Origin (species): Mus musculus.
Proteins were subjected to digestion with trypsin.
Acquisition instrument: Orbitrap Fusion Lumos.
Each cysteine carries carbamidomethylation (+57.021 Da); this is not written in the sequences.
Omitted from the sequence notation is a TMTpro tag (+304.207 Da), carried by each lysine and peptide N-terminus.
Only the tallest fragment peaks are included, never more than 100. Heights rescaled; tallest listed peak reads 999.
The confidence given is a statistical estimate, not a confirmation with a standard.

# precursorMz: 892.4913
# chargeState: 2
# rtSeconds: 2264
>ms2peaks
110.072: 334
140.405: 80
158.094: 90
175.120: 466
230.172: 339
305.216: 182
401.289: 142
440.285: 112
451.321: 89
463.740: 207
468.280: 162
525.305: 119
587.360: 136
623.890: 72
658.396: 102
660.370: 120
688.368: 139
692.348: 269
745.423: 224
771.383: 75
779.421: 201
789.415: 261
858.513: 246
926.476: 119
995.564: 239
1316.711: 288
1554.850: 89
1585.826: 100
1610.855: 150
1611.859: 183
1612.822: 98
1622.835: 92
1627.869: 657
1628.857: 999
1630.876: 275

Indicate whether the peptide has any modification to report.
No reportable modification.

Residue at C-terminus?
Arginine (R)

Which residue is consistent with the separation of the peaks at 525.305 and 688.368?
The separation is 163.063, consistent with tyrosine (Y) at residue mass 163.063.

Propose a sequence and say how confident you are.
YGYTHLSAGELLR (very high)

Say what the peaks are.
110.072 = imm H; 158.094 = y1-NH3; 175.120 = y1; 305.216 = whole tag; 401.289 = y3; 440.285 = a1; 468.280 = b1; 525.305 = b2; 587.360 = y5; 658.396 = y6; 660.370 = a3; 688.368 = b3; 692.348 = b10^2; 745.423 = y7; 789.415 = b4; 858.513 = y8; 926.476 = b5; 995.564 = y9; 1316.711 = y12